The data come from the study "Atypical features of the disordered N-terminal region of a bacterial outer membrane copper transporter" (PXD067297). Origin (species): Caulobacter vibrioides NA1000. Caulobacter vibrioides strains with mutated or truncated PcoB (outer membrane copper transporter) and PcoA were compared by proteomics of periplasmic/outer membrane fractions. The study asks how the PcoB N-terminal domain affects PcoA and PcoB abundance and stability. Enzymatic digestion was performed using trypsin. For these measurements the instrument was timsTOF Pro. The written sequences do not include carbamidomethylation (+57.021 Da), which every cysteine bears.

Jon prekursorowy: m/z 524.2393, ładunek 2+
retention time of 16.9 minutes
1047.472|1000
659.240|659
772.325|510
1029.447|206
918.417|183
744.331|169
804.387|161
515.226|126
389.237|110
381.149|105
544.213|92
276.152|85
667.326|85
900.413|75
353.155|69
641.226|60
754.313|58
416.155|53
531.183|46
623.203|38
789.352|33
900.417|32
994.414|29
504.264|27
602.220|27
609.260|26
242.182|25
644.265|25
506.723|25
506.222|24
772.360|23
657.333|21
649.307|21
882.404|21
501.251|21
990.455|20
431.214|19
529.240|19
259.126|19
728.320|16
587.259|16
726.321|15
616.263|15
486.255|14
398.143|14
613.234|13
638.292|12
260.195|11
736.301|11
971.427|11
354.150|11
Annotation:
276.15	y2
389.24	y3
504.26	y4
667.33	y5
804.39	y6
990.46	y8
381.15	b4
544.21	b5
659.24	b6
772.33	b7
900.42	b8
259.13	y2-NH3
486.26	y4-H2O
649.31	y5-H2O
641.23	b6-H2O
754.31	b7-H2O
882.40	b8-H2O
353.16	a4
744.33	a7
515.23	prec-H2O²⁺
1047.47	prec
416.16	int. DHY
529.24	int. HYDL
531.18	int. DHYD
Possible identities:
1. GADHYDLKE: 0.99
PTMs: none
Chemical formula: C45H66N12O17
Monoisotopic mass: 1046.4669 Da
Explained intensity: 79%
Bond coverage: 7 of 8
Protein match: 2-oxoglutarate-dependent ethylene/succinate-forming enzyme (CCNA_00200, A0A0H3C4P2)
Position in protein: 88-96
Organism: Caulobacter vibrioides